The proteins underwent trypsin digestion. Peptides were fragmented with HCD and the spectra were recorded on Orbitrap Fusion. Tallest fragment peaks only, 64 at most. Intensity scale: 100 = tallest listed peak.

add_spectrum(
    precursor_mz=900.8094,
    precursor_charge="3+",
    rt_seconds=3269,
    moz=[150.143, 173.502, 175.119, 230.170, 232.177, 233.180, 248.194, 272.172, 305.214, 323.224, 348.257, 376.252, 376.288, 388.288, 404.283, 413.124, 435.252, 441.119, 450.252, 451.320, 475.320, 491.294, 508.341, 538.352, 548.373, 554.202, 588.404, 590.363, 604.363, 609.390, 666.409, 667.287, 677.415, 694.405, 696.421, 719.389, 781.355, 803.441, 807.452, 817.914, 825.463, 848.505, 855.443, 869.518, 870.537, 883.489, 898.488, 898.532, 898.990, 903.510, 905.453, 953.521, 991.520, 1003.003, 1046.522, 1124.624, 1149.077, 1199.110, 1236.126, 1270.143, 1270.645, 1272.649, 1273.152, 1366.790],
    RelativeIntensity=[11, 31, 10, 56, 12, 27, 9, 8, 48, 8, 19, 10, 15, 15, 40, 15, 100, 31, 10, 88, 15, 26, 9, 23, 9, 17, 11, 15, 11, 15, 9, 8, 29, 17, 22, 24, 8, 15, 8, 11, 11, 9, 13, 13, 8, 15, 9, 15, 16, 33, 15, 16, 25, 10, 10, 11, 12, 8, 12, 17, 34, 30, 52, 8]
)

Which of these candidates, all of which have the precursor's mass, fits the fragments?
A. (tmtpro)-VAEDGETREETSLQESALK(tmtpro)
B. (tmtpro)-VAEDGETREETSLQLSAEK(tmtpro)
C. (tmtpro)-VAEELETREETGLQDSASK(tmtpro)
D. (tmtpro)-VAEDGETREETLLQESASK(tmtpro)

D, sequence (tmtpro)-VAEDGETREETLLQESASK(tmtpro). The b and y ions that match come to 9 for A, 9 for B, 10 for C and 17 for D.

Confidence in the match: 0.99
Fragment assignments: 451.320 (y1), 305.214 (whole tag), 404.283 (b1), 991.520 (y15++), 719.389 (b4), 538.352 (y2), 696.421 (y4), 898.990 (y13++ isotope), 953.521 (y6), 376.288 (a1), 905.453 (b6), 475.320 (b2), 609.390 (y3), 1149.077 (y18++), 825.463 (y5), 604.363 (b3), 817.914 (b12++), 1003.003 (b15++), 1046.522 (b16++), 898.488 (y13++), 807.452 (y5-H2O)